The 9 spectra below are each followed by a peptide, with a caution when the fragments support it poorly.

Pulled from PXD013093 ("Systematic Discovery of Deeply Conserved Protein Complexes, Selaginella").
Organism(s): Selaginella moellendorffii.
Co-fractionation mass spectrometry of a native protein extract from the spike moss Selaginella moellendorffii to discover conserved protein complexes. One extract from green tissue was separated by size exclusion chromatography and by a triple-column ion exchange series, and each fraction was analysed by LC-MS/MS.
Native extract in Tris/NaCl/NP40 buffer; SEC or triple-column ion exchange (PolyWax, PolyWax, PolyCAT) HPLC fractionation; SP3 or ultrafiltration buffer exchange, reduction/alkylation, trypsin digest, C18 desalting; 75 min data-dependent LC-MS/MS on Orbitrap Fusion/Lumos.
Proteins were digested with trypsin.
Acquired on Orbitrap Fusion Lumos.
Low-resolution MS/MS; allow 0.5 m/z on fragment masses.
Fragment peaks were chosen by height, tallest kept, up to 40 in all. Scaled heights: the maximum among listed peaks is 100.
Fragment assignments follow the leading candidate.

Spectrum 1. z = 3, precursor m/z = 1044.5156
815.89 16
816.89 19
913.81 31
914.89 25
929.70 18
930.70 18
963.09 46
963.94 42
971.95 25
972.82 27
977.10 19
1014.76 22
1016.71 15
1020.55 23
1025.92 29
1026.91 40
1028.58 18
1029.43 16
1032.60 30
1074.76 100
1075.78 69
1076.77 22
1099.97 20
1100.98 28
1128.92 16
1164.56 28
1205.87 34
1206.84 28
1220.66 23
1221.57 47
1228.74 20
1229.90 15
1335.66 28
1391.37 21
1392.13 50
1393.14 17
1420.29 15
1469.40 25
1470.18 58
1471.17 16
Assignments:
* 1074.76 = y9
* 1100.98 = y21^2+
* 1228.74 = b12
* 913.81 = b19^2+
* 963.09 = b20^2+
* 1028.58 = b21^2+
* 1075.78 = y9 isotope
* 1229.90 = b12 isotope
Top hit: EGPENIAAFIGEPLMAAGGVMPPPATYWDK isolated at M+2 - 0.60 / none of these - 0.40

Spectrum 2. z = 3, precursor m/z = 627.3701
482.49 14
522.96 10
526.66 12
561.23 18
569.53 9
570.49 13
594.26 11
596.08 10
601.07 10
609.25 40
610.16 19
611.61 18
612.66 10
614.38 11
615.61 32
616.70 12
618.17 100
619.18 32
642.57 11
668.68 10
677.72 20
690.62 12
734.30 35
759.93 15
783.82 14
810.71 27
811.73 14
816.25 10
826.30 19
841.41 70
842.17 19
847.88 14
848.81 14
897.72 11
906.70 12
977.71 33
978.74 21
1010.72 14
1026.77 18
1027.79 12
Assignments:
* 482.49 = y4
* 677.72 = y12^2+
* 734.30 = y13^2+
* 783.82 = y14^2+
* 841.41 = y15^2+
* 594.26 = y16^3+
Top hit: VVDVLQSHAVVLHPLPR isolated at M+1 - 0.60 / none of these - 0.40

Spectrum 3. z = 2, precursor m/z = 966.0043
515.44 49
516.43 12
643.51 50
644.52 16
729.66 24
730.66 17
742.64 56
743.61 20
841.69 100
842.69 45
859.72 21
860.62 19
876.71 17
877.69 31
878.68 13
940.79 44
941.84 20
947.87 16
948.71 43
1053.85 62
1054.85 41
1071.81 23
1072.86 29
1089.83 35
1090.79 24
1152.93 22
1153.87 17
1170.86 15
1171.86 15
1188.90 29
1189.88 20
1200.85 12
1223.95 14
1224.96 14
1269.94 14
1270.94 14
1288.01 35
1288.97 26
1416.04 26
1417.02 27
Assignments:
* 515.44 = y4
* 643.51 = y5
* 742.64 = y6
* 841.69 = y7
* 940.79 = y8
* 1053.85 = y9
* 1152.93 = y10
* 1223.95 = y11
* 877.69 = b9
* 1089.83 = b11
* 1188.90 = b12
* 1288.01 = b13
* 1416.04 = b14
* 859.72 = b9-18
* 1071.81 = b11-18
* 1072.86 = b11-17
* 1170.86 = b12-18
* 1171.86 = b12-17
* 1269.94 = b13-18
* 516.43 = y4 isotope
* 644.52 = y5 isotope
* 743.61 = y6 isotope
* 842.69 = y7 isotope
* 878.68 = b9 isotope
* 941.84 = y8 isotope
* 1054.85 = y9 isotope
* 1090.79 = b11 isotope
* 1153.87 = y10 isotope
* 1189.88 = b12 isotope
* 1288.97 = b13 isotope
* 1417.02 = b14 isotope
Top hit: EFGNTSAAVLVVVQPNER isolated at M+1 - 0.90

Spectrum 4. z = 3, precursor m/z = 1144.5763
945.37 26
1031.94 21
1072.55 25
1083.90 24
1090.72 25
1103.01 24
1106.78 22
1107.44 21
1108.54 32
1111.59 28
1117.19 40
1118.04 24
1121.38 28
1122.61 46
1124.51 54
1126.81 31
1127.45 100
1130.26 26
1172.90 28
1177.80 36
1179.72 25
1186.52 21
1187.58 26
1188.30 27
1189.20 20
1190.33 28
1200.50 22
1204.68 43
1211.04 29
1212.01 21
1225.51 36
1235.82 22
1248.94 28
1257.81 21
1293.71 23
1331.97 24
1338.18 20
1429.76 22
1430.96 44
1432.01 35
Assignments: none made
Top hit: no reliable match

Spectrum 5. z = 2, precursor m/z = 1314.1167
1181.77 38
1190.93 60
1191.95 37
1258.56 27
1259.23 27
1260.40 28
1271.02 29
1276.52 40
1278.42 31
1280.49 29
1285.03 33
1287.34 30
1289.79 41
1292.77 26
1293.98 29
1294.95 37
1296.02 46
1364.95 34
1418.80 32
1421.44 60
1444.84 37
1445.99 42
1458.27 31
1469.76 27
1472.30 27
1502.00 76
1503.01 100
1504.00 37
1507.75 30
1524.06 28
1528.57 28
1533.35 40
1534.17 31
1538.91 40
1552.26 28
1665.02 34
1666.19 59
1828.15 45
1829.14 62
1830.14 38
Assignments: none made
Top hit: unidentified

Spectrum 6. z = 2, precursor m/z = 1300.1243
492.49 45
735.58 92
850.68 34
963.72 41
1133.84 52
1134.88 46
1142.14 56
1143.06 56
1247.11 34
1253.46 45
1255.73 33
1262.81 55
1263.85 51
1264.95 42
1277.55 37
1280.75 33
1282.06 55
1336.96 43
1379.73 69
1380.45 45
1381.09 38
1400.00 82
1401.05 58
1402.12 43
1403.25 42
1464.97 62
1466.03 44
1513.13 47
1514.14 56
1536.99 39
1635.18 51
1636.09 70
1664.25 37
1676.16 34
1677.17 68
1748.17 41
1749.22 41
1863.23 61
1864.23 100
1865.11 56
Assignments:
* 492.49 = y4
* 735.58 = y7
* 850.68 = y8
* 963.72 = y9
* 1133.84 = y11
* 1262.81 = y12
* 1400.00 = y13
* 1513.13 = y14
* 1676.16 = y15
* 1464.97 = b11
* 1635.18 = b13
* 1748.17 = b14
* 1863.23 = b15
* 1134.88 = y11 isotope
* 1263.85 = y12 isotope
* 1401.05 = y13 isotope
* 1466.03 = b11 isotope
* 1749.22 = b14 isotope
Top hit: VFMETWQYLHEAVLDGGEPFTK isolated at M+2 - 0.85 / VFMETWQ[+0.9840]YLHEAVLDGGEPFTK isolated at M+1 - 0.05

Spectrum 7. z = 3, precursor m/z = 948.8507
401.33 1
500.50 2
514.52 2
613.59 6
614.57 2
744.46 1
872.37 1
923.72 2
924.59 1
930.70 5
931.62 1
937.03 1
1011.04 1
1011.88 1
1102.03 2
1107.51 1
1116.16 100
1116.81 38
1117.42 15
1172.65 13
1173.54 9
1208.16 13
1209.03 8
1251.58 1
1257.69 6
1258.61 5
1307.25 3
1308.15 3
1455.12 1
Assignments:
* 1116.16 = y20^2+
* 1172.65 = y21^2+
* 1208.16 = y22^2+
* 1307.25 = y24^2+
* 500.50 = b5
* 613.59 = b6
* 614.57 = b6 isotope
Top hit: MVVVAIPIFN[+0.9840]GFTALDAIGPYEVLHR isolated at M+1 - 0.65 / none of these - 0.35

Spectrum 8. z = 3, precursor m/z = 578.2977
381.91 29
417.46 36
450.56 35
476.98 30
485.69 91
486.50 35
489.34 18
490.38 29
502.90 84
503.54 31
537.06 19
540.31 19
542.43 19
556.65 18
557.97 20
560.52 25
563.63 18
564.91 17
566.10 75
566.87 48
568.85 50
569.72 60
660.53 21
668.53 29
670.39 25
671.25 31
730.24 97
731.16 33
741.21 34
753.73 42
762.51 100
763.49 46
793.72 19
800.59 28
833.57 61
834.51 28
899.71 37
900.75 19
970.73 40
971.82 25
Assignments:
* 762.51 = y6
* 381.91 = y6^2+
* 833.57 = y7
* 417.46 = y7^2+
* 730.24 = y13^2+
* 489.34 = b4
* 800.59 = b7
* 899.71 = b8
* 450.56 = b8^2+
* 970.73 = b9
* 793.72 = b14^2+
* 564.91 = y10-18^2+
* 670.39 = b6-17
* 476.98 = b9-18^2+
* 763.49 = y6 isotope
* 834.51 = y7 isotope
* 900.75 = b8 isotope
* 971.82 = b9 isotope
Top hit: SWSKPTLVAWGQEDK isolated at M+1 - 0.99

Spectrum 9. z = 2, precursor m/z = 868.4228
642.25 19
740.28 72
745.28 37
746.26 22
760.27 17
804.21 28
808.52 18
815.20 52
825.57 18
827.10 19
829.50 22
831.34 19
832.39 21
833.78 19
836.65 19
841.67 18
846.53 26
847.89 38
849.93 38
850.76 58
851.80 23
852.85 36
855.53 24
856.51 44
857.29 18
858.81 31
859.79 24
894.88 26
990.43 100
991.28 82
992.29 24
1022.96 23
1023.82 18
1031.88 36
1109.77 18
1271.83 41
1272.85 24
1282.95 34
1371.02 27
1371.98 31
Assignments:
* 1271.83 = y11
* 1371.02 = y12
* 804.21 = y14^2+
* 829.50 = b8
* 858.81 = prec-18^2+
Top hit: GAHVVYSDVWASMGQK isolated at M+1 - 0.50 / none of these - 0.50